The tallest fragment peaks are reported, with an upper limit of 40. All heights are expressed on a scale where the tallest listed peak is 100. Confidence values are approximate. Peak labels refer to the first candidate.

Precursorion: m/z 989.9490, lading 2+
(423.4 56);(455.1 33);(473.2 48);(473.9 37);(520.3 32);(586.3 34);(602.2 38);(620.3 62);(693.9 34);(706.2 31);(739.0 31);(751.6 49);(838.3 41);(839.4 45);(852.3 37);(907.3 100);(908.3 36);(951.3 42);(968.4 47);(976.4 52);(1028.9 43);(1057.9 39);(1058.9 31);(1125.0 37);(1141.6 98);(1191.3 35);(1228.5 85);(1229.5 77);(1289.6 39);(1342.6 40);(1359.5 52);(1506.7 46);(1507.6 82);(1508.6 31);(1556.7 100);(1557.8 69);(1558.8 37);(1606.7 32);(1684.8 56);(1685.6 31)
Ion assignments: 1141.6: y(9), 1359.5: y(11) +AM(+15.99), 1506.7: y(12) +F, 473.2: b(5), 620.3: b(6) +F, 838.3: b(8) +AM(+15.99), 1228.5: b(11) +FDQ, 1556.7: b(14) +SQI, 1684.8: b(15) +Q, 455.1: b(5)-H2O, 602.2: b(6)-H2O, 1229.5: b(11) iso1, 1557.8: b(14) iso1, 1685.6: b(15) iso1
Best hit: ATSNVFAM(+15.99)FDQSQIQEF, 0.80

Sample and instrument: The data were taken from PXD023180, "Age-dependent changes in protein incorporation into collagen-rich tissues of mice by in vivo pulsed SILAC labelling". The sample under study is from Mus musculus. Sample details: treatment: pulsed SILAC heavy lysine diet. The enzyme used for digestion was trypsin. Peptide fragmentation: CID. Low-resolution MS/MS; allow 0.5 m/z on fragment masses.